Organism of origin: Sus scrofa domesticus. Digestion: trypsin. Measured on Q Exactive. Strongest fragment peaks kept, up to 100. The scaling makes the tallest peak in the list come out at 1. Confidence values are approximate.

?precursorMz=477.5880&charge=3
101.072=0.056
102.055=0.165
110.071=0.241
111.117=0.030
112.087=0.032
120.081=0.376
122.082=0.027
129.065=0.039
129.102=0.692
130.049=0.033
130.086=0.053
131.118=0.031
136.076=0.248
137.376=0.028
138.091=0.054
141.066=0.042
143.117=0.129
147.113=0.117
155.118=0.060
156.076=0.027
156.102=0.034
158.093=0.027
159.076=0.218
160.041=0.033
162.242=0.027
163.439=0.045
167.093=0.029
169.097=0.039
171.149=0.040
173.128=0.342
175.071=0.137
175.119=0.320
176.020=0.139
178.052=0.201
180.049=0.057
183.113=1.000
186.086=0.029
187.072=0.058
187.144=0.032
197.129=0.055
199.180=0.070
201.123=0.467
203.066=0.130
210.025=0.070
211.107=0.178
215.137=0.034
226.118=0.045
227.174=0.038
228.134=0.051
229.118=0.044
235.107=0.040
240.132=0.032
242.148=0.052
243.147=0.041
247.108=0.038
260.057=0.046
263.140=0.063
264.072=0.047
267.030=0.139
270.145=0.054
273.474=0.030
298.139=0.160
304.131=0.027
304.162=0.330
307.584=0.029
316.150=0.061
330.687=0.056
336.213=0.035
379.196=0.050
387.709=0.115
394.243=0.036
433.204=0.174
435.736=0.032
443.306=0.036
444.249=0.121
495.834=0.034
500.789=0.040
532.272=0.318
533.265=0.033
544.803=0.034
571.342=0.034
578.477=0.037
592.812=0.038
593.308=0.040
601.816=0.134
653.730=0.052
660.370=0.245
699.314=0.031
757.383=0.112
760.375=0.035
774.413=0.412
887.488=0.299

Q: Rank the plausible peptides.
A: EVDSLLNKVEER (confidence 98%)

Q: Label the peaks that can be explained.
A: 175.119 -> y1+ +R; 304.162 -> y2+ +E; 433.204 -> y3+ +E; 532.272 -> y4+ +V; 660.370 -> y5+ +K; 330.687 -> y5++; 774.413 -> y6+ +N; 387.709 -> y6++; 887.488 -> y7+ +L; 444.249 -> y7++; 500.789 -> y8++ +L; 601.816 -> y10++ +DS; 229.118 -> b2+ +EV; 158.093 -> y1-NH3+; 757.383 -> y6-NH3+; 379.196 -> y6-NH3++; 435.736 -> y7-NH3++; 592.812 -> y10-H2O++; 593.308 -> y10-NH3++; 211.107 -> b2-H2O+; 102.055 -> a1+; 201.123 -> a2+; 316.150 -> a3+; 112.087 -> immonium R-NH3

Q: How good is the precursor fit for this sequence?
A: Theoretical m/z 477.5877; mass error +0.6 ppm.

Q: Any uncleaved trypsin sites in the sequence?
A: 1, C-terminal to K8.

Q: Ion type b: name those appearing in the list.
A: b2.

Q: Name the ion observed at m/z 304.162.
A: Identity of m/z 304.162: y2+ - the last 2 residues (ER), charge 1+.